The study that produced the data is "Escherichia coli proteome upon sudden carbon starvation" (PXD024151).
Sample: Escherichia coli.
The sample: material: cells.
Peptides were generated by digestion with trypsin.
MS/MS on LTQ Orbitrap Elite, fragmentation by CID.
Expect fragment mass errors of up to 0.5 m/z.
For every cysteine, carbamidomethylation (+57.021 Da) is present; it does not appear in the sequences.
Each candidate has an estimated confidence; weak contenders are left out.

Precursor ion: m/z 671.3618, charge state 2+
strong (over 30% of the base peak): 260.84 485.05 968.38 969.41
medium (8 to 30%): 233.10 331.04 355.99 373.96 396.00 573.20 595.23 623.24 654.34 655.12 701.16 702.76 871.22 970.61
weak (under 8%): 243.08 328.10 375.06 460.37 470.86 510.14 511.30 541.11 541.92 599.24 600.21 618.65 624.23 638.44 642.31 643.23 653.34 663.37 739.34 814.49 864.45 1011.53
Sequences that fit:
1. EMLPGIQLESPK	99%
Modifications: none
Backbone bonds with an ion: 6 of 11
Protein: Uncharacterized protein YaiW (yaiW, P77562)
Precursor neutral mass: 1340.709 Da
Ions assigned: y3+ at 331.04, y5+ at 573.20, y6+ at 701.16, y8+ at 871.22, y9+ at 968.38, y9++ at 485.05, y10++ at 541.11, b2+ at 260.84, b3+ at 373.96, b3-H2O+ at 355.99, b5-H2O+ at 510.14, b6-H2O+ at 623.24, b3+ 13C at 375.06, b6-H2O+ 13C at 624.23, y9+ 13C at 969.41